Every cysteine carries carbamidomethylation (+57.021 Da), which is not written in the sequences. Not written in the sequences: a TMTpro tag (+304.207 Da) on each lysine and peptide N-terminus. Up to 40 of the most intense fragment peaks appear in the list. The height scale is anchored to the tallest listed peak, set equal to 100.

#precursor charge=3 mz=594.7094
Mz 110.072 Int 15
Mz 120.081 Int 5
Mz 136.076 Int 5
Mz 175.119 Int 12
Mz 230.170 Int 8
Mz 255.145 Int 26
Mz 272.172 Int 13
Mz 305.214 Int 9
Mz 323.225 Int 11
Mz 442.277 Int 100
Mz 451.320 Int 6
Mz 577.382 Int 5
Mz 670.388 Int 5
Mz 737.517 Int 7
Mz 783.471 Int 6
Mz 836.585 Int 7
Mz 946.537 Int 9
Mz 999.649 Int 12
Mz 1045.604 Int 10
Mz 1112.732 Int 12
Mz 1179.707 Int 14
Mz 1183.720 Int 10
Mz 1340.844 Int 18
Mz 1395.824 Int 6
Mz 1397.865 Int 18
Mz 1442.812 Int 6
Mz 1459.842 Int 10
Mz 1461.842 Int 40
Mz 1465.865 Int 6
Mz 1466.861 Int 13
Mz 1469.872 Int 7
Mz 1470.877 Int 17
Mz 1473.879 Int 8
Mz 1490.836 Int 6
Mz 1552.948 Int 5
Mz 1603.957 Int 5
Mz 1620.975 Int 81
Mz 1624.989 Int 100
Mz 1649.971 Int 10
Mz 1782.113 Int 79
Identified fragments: 175.12 y1; 272.17 y2; 442.28 y4; 670.39 y6; 783.47 y7; 946.54 y8; 1045.60 y9; 737.52 b1; 836.59 b2; 999.65 b3; 1112.73 b4; 1340.84 b6; 1397.87 b7; 255.15 y2-NH3; 1782.11 p; 136.08 Imm-Y; 305.21 intact tag
Sequences that fit:
1. KVYILDGIPR [high, 99%]
Elemental formula: C71[13C]14H142N16[15N]4O20; Matched intensity: 47%; Cleavages seen: 8 of 9; Species: Python bivittatus; Neutral mass: 1781.106 Da; Residues the ladder does not order: L5-D6

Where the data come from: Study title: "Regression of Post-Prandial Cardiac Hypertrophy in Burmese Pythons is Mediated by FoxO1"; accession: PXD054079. Material from Python bivittatus was analysed. The sample: material: heart ventricle tissue; mixed: pooled feeding timepoints (TMT multiplex). The enzyme used for digestion was trypsin. The data come from Q Exactive HF-X. These are deconvoluted peaks, so an ion of higher charge, the precursor included, can appear at its 1+ m/z.